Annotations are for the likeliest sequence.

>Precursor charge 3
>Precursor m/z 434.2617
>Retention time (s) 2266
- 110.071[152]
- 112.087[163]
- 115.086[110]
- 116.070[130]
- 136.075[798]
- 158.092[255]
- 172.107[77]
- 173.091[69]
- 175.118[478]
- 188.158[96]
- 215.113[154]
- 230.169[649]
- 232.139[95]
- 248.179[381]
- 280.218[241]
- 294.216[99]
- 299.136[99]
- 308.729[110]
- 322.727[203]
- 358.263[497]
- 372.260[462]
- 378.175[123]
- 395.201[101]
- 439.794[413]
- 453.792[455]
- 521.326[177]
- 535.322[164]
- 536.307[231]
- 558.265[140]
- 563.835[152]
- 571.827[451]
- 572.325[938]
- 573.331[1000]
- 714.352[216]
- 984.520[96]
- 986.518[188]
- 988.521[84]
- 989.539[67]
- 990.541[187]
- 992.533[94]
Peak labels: 175.118 (y1 +R), 232.139 (y2 +G), 395.201 (y3 +Y), 558.265 (y4 +Y), 714.352 (y6 +GV), 294.216 (b1++ +[TMT6plex]-K[TMT6plex]), 322.727 (b2++ +G), 372.260 (b3++ +V), 453.792 (b4++ +Y), 535.322 (b5++ +Y), 563.835 (b6++ +G), 158.092 (y1-NH3), 215.113 (y2-NH3), 378.175 (y3-NH3), 112.087 (Imm-R-NH3), 136.075 (Imm-Y), 230.169 (whole tag)
Peptide: [TMT6plex]-K[TMT6plex]GVYYGR
Chance of being right: 0.99
PTMs: a TMT 6/10/11-plex tag on the N-terminus and a TMT 6/10/11-plex tag on K1
Calculated monoisotopic mass: 1299.7705 Da
Precursor error: -5.6 ppm
Bonds covered: 6 of 6
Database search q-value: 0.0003
Source protein: Ribosomal oxygenase 2 (Riox2, Q8CD15)
Order not fixed by the main ion series: none

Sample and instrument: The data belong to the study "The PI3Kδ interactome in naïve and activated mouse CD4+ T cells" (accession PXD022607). Sample source (organism): Mus musculus. The sample: material: CD4+ T cell blasts; extract: streptavidin affinity purification; mixed: p110δ-AviTag vs control pull-down, unstimulated vs TCR-stimulated. For digestion, trypsin was used. The instrument was Q Exactive Plus, and the fragmentation method was HCD.